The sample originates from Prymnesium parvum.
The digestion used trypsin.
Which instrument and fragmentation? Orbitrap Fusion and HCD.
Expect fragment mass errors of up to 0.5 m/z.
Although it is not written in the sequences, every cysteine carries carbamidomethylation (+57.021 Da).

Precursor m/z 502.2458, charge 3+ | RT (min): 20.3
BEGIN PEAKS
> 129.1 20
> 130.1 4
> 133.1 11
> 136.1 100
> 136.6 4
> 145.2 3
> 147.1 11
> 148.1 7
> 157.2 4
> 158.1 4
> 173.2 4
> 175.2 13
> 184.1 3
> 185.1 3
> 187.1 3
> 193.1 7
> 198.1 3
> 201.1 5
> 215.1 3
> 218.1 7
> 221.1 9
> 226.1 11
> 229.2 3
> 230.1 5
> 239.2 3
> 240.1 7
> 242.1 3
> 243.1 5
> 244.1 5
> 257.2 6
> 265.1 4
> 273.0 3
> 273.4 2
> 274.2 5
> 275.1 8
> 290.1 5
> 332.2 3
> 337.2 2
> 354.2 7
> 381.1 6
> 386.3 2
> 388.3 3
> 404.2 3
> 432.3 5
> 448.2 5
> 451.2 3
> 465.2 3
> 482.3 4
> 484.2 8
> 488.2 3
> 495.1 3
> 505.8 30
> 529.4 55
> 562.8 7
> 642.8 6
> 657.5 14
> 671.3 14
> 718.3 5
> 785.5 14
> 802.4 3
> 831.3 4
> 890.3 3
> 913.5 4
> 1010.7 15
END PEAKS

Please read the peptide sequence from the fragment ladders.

The precursor sits at m/z 502.2458 with charge 3+, so the neutral mass is 1503.716 Da.

y series from the C-terminal end, starting value H2O + H+ (19.018):
y1 175.2: +156.2 = R
y2 274.2: +99.0 = V
y4 432.3: +158.1 = tentatively A + S, or G + T, order unknown
y5 529.4: +97.1 = P
y6 657.5: +128.1 = K/Q
y7 785.5: +128.0 = K/Q
y8 913.5: +128.0 = K/Q
y9 1010.7: +97.2 = P
Last y ion to whole peptide (MH+): 494.0 = an unresolved gap

b series, N-terminal end first, starting from the mass of a proton (1.007):
b2 221.1: +220.1 = tentatively G + Y, order unknown
b3 381.1: +160.0 = C(+57.02)

Between the cleavages of b 381.1 and y 1010.7, by the precursor mass: 113.9 = N

Putting the steps together: <220.1>CNP(K/Q)(K/Q)(K/Q)P<158.1>VR. This is not a full sequence.

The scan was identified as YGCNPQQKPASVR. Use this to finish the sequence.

The gap of 220.1 is YG, calculated 220.085.
The gap of 158.1 is AS, calculated 158.069.
The whole peptide comes to 1503.725 Da, against 1503.716 measured.

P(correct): 99%
Ion assignments: imm(Y) at 136.1; y(1)-H2O at 157.2; y(1)-NH3 at 158.1; y(1) at 175.2; b(2) at 221.1; y(2) at 274.2; b(3) at 381.1; y(4) at 432.3; y(9)^2+ at 505.8; y(5) at 529.4; y(10)^2+ at 562.8; y(11)^2+ at 642.8; y(6) at 657.5; y(12)^2+ at 671.3; y(7) at 785.5; y(8) at 913.5; y(9) at 1010.7